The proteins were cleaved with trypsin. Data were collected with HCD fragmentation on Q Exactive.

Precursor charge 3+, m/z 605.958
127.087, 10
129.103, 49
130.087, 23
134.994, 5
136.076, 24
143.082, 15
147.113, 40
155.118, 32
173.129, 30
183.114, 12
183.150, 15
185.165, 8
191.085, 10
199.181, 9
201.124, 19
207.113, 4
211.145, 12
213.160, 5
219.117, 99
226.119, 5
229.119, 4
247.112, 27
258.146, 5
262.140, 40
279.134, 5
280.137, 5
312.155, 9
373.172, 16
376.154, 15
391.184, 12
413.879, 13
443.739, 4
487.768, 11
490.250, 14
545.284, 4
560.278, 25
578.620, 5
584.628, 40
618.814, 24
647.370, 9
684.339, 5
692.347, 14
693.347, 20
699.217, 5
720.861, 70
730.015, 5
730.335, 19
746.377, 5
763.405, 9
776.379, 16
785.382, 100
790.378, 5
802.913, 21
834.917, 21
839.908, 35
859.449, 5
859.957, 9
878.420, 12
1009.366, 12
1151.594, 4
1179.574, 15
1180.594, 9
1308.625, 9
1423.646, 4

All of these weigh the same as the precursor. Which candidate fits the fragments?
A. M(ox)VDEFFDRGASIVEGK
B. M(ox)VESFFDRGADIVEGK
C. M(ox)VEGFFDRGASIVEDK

Answer: C (M(ox)VEGFFDRGASIVEDK). The number of matched b and y ions is 4 for A, 6 for B and 13 for C.

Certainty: 0.99
Annotated peaks: [(129.103, "y1-H2O"), (130.087, "y1-NH3"), (147.113, "y1"), (173.129, "internal-SI-CO"), (183.114, "b2-CH4SO"), (185.165, "internal-IV-CO"), (201.124, "internal-SI"), (213.160, "internal-IV"), (219.117, "a2"), (229.119, "internal-VE"), (247.112, "b2"), (262.140, "y2"), (312.155, "b3-CH4SO"), (373.172, "y3-H2O"), (376.154, "b3"), (391.184, "y3"), (487.768, "y9 2+"), (490.250, "y4"), (545.284, "y10 2+"), (584.628, "parent-CH4SO 3+"), (618.814, "y11 2+"), (692.347, "y12 2+"), (720.861, "y13 2+"), (776.379, "y14-H2O 2+"), (785.382, "y14 2+"), (834.917, "y15 2+")]